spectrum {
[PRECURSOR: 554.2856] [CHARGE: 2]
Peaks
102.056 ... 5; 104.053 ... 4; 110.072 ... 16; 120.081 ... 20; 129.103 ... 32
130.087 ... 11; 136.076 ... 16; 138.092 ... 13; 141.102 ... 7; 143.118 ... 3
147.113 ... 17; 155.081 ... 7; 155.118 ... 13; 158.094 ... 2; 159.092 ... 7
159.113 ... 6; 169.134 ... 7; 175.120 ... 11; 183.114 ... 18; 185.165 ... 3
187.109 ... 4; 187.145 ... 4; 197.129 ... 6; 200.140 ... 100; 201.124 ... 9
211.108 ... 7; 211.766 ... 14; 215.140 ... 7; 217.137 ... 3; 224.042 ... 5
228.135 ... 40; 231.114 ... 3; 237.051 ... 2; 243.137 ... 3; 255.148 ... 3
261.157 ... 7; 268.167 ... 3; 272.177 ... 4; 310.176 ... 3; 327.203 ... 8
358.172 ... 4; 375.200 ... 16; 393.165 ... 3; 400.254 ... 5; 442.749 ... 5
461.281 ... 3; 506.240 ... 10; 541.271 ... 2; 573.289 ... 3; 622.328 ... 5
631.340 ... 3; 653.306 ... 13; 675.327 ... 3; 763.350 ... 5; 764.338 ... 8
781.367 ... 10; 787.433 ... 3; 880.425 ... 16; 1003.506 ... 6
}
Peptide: NLVQFMNNK
Probability correct: 0.99
Mods: none; Formula: C48H78N14O14S; Precursor mass error: +2.1 ppm; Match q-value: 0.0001; From protein: Uncharacterized UDP-glucosyltransferase YdhE (ydhE, O05496); Protein positions: 170-178; Protein's organism: Bacillus subtilis; Precursor neutral mass: 1106.557 Da
Identified fragments: imm(M) 104.053, imm(F) 120.081, y1-H2O+ 129.103, y1-NH3+ 130.087, y1+ 147.113, a2+ 200.140, b2-NH3+ 211.108, b2+ 228.135, y2+ 261.157, b3-NH3+ 310.176, b3+ 327.203, y3-NH3+ 358.172, y3+ 375.200, y4+ 506.240, y5+ 653.306, y6-NH3+ 764.338, y6+ 781.367

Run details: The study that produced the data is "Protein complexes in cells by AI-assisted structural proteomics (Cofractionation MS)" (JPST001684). The sample was prepared from Bacillus subtilis subsp. subtilis str. 168. Recorded for this sample: strain: 168. Enzyme: trypsin. Data acquired on Q Exactive.